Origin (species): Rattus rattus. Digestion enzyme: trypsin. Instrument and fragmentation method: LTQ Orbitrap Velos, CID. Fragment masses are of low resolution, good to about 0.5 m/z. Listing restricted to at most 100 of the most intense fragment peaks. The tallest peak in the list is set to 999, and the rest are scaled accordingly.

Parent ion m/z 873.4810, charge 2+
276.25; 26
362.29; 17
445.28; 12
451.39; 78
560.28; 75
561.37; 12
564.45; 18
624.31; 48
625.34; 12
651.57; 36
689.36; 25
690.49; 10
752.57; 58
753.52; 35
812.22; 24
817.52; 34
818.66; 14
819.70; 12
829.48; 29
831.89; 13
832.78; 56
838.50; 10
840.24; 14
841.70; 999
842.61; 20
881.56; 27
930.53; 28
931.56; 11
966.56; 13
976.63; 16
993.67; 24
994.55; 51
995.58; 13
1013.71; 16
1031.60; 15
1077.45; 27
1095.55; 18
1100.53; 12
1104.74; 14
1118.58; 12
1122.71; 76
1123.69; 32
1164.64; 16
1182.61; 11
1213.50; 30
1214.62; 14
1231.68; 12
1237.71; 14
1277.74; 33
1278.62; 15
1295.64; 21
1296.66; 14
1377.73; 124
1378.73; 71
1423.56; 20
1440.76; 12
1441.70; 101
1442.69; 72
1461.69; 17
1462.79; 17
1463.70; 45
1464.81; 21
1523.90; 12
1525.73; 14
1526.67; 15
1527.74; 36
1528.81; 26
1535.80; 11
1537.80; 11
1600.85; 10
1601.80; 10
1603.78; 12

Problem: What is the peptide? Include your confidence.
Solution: [+304.2054]-GM[+15.9949]DEQLTSLK[+304.2054]
Estimated probability: 0.99
Next best: n/a

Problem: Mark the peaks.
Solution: [(451.39, "y1"), (1122.71, "y7"), (752.57, "y4"), (994.55, "b6"), (624.31, "b3"), (651.57, "y3"), (1277.74, "b9-H2O"), (1123.69, "y7 13C"), (881.56, "b5"), (1077.45, "b7-H2O"), (993.67, "y6"), (1295.64, "b9"), (1296.66, "b9 13C"), (995.58, "b6 13C"), (625.34, "b3 13C")]

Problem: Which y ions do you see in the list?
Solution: y1, y3, y4, y6 and y7.